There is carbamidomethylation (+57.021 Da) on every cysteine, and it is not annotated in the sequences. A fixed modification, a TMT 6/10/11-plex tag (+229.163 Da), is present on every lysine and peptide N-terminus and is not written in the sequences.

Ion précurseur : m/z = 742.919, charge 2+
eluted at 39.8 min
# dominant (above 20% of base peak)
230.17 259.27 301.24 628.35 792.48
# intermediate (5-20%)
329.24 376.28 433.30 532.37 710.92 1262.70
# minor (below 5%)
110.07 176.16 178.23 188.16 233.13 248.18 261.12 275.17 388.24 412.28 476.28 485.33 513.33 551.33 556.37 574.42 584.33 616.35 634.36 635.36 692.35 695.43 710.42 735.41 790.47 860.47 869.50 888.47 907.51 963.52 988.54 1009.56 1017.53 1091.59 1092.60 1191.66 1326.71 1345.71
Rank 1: VM[Oxidation]TDPYVGK at M+1
Confidence: 90%
Also possible: none close
PTMs: oxidation on M2 | Formula: C61[13C]8H112N12[15N]2O19S | Calculated mass: 1482.8158 Da | Intensity explained: 57% | Observed mass: 1483.823 Da (M+1 peak) | Order not shown by the fragments: none
Identified fragments:
230.17 whole tag
301.24 a1
792.48 y5
628.35 b4-CH4SO
710.92 parent-CH4SO^2+i
433.30 y2
329.24 b1
376.28 y1
532.37 y3
1092.60 y8-CH4SO+i
907.51 y6
412.28 b2-CH4SO
692.35 b4
888.47 b6-CH4SO
695.43 y4
513.33 b3-CH4SO
710.42 parent-CH4SO^2
476.28 b2
1091.59 y8-CH4SO

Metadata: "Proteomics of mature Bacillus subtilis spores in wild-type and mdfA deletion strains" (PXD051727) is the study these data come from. Sample: Bacillus subtilis PY79. Sample conditions: strain: PY79; material: mature spores; extract: high pH reversed-phase peptide fraction; fraction: 4. The proteins underwent trypsin digestion. Analysis was carried out on Orbitrap Fusion.